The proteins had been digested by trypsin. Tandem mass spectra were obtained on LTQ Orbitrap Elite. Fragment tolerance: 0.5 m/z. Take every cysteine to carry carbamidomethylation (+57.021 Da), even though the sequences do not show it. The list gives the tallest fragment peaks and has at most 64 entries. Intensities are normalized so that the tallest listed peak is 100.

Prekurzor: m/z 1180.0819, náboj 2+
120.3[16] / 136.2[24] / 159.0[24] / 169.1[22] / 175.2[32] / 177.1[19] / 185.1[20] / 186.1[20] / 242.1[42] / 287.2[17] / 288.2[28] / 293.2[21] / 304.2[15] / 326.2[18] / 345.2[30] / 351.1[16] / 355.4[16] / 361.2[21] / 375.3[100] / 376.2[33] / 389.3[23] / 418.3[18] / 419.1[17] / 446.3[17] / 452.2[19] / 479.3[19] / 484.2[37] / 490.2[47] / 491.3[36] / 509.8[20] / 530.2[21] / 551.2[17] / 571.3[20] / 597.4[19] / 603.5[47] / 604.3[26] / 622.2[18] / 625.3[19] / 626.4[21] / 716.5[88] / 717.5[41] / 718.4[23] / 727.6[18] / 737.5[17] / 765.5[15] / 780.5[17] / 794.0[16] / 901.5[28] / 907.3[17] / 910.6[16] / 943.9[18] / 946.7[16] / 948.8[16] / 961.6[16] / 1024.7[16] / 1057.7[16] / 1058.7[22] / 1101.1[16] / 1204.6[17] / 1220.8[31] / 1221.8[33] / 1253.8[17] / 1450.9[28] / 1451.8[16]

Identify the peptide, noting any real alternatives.
LAGFGTYEAGGDYNNILIDSIR 0.99

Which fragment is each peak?
immonium F 120.3, immonium Y 136.2, y1 175.2, b2 185.1, b3 242.1, y2 288.2, a4 361.2, y3 375.3, y3 iso1 376.2, b4 389.3, a5 418.3, b5 446.3, y4 490.2, y5 603.5, y6 716.5, y6 iso1 717.5, y9 1057.7, y10 1220.8

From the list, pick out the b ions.
b2, b3, b4 and b5.

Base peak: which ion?
The peak at m/z 375.3 is y3: the last 3 residues (SIR), charge 1+.